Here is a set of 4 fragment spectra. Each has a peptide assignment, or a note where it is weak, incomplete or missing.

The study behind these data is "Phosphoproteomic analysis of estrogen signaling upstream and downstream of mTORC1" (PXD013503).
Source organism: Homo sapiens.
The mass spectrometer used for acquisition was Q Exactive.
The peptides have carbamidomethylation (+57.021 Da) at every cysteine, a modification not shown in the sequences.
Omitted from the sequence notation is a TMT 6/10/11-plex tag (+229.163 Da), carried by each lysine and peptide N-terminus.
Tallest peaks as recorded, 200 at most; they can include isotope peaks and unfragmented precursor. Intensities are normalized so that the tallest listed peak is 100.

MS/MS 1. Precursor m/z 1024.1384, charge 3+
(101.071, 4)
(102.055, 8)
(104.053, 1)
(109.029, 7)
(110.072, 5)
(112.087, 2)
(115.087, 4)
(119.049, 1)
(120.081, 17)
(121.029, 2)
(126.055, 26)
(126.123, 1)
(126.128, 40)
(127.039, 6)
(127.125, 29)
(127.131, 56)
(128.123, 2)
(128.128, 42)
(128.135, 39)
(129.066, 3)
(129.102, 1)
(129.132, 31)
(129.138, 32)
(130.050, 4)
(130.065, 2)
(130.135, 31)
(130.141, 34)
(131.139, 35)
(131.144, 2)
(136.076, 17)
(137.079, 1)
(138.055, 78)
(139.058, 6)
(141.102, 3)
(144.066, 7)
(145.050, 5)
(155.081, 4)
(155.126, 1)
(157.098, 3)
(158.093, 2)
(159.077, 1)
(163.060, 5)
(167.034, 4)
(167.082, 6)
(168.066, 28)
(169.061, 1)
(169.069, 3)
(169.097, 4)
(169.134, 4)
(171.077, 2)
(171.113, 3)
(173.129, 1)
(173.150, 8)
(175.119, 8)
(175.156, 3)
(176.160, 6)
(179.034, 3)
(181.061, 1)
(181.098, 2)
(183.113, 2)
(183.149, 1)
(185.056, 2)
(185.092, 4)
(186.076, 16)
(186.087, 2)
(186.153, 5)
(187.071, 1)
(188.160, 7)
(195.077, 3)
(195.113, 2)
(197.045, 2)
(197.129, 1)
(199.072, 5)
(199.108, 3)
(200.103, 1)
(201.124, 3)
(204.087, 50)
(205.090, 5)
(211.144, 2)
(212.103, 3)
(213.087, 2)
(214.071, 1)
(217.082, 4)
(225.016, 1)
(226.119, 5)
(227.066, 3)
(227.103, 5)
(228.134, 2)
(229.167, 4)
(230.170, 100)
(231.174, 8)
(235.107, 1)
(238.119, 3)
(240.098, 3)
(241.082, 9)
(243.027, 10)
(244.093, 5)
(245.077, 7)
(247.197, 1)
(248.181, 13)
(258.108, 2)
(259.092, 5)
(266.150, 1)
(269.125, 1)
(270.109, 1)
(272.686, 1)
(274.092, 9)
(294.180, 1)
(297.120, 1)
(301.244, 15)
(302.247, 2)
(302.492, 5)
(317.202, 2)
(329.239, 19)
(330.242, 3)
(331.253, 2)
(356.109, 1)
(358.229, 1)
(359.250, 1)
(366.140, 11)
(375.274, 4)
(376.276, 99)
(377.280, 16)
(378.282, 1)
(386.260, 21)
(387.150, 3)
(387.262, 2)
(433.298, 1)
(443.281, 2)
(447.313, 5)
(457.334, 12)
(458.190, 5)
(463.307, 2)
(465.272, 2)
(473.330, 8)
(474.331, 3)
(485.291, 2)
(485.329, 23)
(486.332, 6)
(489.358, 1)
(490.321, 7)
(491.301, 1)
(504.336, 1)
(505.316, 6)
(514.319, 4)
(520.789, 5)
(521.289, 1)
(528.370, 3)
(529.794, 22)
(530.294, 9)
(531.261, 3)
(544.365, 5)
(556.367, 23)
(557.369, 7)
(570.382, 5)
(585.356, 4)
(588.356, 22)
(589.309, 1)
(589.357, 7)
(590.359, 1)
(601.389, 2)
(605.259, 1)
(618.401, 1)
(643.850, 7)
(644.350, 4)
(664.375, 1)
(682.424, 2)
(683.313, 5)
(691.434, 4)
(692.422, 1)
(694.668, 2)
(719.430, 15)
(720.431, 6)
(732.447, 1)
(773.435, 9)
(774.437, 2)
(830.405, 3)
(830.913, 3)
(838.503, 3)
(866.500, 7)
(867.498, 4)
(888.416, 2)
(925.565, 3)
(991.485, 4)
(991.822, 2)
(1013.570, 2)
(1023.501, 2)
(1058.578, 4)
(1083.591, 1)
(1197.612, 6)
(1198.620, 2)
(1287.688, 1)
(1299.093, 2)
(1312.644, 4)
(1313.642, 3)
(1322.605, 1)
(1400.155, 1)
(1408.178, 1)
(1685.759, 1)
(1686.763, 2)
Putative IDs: {"VGVAYFFS[+79.9663]DDEEDLDERGQPDK at M+1": "99%"}
Calculated monoisotopic mass: 3068.4058 Da
Peak assignments: 376.276 -> y1, 491.301 -> y2, 588.356 -> y3, 773.435 -> y5, 465.272 -> y6++, 1058.578 -> y7, 529.794 -> y7++, 643.850 -> y9++, 830.405 -> y12++, 329.239 -> b1, 386.260 -> b2, 485.329 -> b3, 556.367 -> b4, 719.430 -> b5, 866.500 -> b6, 1013.570 -> b7, 359.250 -> y1-NH3, 520.789 -> y7-H2O++, 1197.612 -> b9-H3PO4, 1312.644 -> b10-H3PO4, 1685.759 -> b13-H3PO4, 301.244 -> a1, 457.334 -> a3, 528.370 -> a4, 691.434 -> a5, 838.503 -> a6, 228.134 -> int(GVA), 101.071 -> imm. Q, 102.055 -> imm. E, 112.087 -> imm. R-NH3, 120.081 -> imm. F, 136.076 -> imm. Y, 230.170 -> cleaved tag, 126.123 -> reporter, 126.128 -> reporter, 127.125 -> reporter, 127.131 -> reporter, 128.123 -> reporter, 128.128 -> reporter, 128.135 -> reporter, 129.132 -> reporter, 129.138 -> reporter, 130.135 -> reporter, 130.141 -> reporter, 131.139 -> reporter, 131.144 -> reporter, 137.079 -> imm. Y isotope, 231.174 -> cleaved tag isotope, 302.247 -> a1 isotope, 330.242 -> b1 isotope, 377.280 -> y1 isotope, 378.282 -> y1 2nd isotope, 387.262 -> b2 isotope, 486.332 -> b3 isotope, 521.289 -> y7-H2O++ isotope, 530.294 -> y7++ isotope, 557.369 -> b4 isotope, 589.357 -> y3 isotope, 590.359 -> y3 2nd isotope, 644.350 -> y9++ isotope, 720.431 -> b5 isotope, 774.437 -> y5 isotope, 830.913 -> y12++ isotope, 867.498 -> b6 isotope, 1198.620 -> b9-H3PO4 isotope, 1313.642 -> b10-H3PO4 isotope, 1686.763 -> b13-H3PO4 isotope

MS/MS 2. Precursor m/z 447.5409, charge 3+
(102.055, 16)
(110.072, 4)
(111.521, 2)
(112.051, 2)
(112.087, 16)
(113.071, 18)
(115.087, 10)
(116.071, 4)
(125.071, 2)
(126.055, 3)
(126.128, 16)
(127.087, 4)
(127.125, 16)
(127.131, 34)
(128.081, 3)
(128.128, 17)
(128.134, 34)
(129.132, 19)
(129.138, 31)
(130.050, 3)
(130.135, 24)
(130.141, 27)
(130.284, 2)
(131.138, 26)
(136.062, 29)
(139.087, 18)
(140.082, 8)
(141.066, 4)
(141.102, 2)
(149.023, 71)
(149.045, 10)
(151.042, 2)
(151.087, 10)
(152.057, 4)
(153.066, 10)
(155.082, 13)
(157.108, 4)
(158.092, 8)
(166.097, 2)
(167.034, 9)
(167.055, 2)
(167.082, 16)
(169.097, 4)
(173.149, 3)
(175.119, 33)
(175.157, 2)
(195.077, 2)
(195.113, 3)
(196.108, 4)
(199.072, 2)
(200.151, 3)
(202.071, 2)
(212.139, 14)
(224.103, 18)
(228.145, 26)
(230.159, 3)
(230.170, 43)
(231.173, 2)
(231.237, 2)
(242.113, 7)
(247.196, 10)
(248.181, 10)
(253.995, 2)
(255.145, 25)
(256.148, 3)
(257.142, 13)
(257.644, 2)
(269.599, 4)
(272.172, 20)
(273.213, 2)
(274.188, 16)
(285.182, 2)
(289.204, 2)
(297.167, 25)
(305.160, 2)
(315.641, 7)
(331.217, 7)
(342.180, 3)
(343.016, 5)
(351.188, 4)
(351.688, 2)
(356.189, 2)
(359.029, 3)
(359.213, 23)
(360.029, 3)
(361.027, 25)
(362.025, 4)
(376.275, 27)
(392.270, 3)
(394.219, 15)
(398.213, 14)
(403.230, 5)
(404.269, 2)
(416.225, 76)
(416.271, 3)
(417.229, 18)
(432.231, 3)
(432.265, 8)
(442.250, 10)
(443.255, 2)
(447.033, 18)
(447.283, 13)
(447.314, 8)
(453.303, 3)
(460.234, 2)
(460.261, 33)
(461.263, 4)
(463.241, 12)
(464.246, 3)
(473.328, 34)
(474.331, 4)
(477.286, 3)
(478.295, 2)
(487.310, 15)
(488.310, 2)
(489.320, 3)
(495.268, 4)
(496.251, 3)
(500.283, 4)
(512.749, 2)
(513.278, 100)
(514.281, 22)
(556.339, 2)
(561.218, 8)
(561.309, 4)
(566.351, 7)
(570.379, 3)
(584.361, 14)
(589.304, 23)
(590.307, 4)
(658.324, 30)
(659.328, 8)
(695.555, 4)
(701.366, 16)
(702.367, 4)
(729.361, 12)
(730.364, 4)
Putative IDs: unassigned

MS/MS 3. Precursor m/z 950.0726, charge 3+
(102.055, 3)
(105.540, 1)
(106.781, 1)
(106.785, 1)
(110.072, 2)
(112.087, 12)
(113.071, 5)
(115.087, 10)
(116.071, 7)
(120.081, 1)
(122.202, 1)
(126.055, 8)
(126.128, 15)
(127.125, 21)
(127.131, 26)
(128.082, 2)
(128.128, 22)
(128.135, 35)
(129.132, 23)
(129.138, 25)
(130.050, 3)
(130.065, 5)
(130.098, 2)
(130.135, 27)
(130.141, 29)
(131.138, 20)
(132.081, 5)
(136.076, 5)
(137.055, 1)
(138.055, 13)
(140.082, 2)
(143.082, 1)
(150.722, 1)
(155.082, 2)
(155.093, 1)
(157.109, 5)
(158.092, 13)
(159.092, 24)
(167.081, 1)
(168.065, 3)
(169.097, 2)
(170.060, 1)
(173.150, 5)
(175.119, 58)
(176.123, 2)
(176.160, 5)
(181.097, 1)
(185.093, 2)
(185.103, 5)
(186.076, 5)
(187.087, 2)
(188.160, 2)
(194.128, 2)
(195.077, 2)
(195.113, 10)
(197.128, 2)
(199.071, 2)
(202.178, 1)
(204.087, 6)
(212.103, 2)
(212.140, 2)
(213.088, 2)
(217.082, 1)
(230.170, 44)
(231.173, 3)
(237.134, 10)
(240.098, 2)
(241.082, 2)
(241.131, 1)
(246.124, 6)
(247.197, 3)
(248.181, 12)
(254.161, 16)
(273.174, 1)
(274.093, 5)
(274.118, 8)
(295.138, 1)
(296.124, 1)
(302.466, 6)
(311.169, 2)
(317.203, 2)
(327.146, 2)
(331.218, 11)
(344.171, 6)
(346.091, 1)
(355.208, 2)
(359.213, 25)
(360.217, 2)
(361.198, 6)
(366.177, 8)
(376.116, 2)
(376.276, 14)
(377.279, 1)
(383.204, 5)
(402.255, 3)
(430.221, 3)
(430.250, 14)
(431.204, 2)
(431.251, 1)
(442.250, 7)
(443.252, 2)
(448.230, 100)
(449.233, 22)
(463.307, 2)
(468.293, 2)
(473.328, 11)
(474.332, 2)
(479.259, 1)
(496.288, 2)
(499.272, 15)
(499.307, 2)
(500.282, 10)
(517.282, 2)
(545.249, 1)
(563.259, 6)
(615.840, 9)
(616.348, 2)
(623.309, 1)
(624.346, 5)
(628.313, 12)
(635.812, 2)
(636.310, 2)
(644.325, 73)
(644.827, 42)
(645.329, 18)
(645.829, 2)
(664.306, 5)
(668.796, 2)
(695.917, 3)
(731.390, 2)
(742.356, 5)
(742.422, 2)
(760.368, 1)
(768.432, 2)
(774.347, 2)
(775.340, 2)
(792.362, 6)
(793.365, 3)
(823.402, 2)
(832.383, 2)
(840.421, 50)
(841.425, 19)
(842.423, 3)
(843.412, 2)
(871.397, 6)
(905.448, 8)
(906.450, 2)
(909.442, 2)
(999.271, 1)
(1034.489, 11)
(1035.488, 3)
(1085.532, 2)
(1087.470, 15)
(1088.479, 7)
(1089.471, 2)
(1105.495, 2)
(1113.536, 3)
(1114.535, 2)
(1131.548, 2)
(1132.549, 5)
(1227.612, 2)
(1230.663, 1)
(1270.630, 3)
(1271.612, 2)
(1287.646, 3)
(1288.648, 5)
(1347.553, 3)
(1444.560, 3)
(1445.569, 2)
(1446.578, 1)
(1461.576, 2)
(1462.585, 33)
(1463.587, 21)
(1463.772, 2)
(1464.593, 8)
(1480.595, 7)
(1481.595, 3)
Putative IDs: no reliable match

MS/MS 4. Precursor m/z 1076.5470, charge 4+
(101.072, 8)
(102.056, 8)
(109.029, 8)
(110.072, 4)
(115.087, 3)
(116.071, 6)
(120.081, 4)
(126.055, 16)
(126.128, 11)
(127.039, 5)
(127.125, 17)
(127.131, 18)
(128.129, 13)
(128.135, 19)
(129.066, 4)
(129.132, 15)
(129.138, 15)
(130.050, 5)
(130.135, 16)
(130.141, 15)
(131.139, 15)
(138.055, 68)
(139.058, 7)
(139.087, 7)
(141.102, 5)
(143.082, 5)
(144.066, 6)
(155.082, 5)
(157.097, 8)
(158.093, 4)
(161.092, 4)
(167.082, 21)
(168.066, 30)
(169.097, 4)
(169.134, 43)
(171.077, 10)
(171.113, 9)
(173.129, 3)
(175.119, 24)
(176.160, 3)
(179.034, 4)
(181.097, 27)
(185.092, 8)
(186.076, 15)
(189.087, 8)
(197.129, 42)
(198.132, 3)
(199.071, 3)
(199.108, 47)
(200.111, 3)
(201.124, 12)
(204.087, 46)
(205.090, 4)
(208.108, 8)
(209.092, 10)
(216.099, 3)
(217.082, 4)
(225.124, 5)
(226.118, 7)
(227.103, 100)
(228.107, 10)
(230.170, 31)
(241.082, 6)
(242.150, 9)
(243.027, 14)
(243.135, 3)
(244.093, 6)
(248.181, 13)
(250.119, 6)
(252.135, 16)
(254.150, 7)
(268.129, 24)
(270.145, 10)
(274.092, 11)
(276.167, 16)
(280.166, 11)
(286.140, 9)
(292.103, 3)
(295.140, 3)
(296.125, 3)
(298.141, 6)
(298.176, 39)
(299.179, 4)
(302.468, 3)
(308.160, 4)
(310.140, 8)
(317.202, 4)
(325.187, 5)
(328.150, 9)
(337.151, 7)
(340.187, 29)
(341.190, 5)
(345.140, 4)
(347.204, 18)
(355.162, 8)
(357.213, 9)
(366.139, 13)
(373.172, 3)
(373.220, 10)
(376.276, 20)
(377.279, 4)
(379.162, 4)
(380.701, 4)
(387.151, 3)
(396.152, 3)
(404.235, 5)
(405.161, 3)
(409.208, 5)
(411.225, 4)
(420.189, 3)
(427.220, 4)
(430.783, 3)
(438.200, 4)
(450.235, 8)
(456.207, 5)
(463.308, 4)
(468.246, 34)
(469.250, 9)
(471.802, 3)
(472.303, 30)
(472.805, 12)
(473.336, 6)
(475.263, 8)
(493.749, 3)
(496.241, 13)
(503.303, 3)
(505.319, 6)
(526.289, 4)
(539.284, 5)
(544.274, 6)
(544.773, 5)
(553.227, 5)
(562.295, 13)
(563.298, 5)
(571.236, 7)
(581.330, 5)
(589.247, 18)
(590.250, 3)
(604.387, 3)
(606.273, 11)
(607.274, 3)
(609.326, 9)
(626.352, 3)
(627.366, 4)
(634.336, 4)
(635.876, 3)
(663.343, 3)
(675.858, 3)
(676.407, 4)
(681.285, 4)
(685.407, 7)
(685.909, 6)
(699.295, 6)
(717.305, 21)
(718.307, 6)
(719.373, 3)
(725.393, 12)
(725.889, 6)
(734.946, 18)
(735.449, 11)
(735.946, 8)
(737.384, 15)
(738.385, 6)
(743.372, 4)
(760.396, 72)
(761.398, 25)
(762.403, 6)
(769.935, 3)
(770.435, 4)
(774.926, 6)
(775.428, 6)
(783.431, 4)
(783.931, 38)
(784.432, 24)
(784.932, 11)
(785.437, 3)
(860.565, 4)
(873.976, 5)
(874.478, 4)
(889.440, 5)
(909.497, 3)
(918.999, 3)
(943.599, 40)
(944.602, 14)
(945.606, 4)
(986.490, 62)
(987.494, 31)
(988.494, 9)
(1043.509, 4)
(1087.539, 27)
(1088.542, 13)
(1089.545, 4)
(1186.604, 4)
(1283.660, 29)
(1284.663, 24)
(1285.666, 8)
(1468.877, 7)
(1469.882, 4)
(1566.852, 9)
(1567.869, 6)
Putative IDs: unknown